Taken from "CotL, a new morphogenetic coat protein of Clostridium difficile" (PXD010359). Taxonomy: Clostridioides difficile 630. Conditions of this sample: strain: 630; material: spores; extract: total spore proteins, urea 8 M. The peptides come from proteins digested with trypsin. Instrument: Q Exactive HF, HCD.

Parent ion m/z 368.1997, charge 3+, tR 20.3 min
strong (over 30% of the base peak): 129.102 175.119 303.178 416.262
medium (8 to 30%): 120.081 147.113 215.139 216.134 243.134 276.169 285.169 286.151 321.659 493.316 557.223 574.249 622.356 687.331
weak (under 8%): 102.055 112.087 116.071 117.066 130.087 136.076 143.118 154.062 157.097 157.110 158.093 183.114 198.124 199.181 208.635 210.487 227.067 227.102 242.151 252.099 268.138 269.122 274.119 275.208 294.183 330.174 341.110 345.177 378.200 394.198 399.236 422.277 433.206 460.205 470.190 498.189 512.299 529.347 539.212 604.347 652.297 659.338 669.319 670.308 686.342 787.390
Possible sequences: {"SKEDNLIQR": "95%"}
PTMs: none
Formula: C45H79N15O17
Calculated mass: 1101.5778 Da
Matched intensity: 54%
Backbone bonds with an ion: 7 of 8
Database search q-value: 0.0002
Protein match: Alanine--tRNA ligase (alaS, Q18BE7)
Location: 725-733
Taxon: Clostridioides difficile
Precursor neutral mass: 1101.577 Da
Stretches of unproven order: S1-K2
Explained peaks:
102.055 → imm. E
112.087 → imm. R-17
157.110 → y1-18
158.093 → y1-17
175.119 → y1
198.124 → b2-18
208.635 → y3^2+
216.134 → b2
242.151 → int. IQ
285.169 → y2-18
286.151 → y2-17
303.178 → y2
345.177 → b3
399.236 → y3-17
416.262 → y3
460.205 → b4
529.347 → y4
557.223 → b5-17
574.249 → b5
659.338 → a6
669.319 → b6-18
670.308 → b6-17
687.331 → b6